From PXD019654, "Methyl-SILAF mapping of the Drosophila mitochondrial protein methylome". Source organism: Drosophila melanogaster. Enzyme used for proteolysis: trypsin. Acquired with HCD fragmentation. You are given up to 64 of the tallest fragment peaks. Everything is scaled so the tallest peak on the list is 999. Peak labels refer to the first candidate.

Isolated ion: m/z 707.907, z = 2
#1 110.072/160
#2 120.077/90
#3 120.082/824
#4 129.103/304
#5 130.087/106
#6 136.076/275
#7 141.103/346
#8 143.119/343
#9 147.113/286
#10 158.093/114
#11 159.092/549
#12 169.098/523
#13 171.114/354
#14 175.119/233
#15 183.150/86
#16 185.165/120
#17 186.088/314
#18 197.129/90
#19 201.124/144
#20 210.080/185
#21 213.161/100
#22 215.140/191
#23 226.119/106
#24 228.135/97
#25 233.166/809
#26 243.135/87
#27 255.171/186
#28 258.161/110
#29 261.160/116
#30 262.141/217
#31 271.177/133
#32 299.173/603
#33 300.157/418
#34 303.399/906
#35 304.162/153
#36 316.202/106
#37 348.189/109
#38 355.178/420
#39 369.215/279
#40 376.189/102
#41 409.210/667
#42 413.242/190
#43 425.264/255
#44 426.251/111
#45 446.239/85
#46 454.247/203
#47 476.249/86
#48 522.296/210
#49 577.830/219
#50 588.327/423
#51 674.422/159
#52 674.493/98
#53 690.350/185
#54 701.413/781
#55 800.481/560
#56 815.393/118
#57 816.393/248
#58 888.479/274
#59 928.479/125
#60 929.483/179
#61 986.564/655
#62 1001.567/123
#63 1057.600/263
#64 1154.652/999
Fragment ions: 175.119 -> y1 +R | 425.264 -> y3 +HI | 588.327 -> y4 +Y | 701.413 -> y5 +L | 800.481 -> y6 +V | 986.564 -> y7 +W | 1057.600 -> y8 +A | 1154.652 -> y9 +P | 577.830 -> y9 2+ | 261.160 -> b2 +FI | 158.093 -> y1-NH3 | 271.177 -> y2-NH3 | 233.166 -> a2 | 141.103 -> internal PA-CO | 169.098 -> internal PA | 185.165 -> internal VL-CO | 213.161 -> internal VL | 355.178 -> internal PAW | 454.247 -> internal PAWV | 110.072 -> imm(H) | 120.082 -> imm(F) | 136.076 -> imm(Y) | 159.092 -> imm(W)
Match: FIPAWVLYHIR, very strong, 99%
Mods: none
Elemental formula: C72H103N17O13
Share of listed intensity explained: 51%
Bonds covered: 8 of 10
Protein match: Cytochrome c oxidase subunit 8, isoform A (COX8, Q9VP19)
Taxon: Drosophila melanogaster
Precursor neutral mass: 1413.799 Da
Termini: one end was not made by the enzyme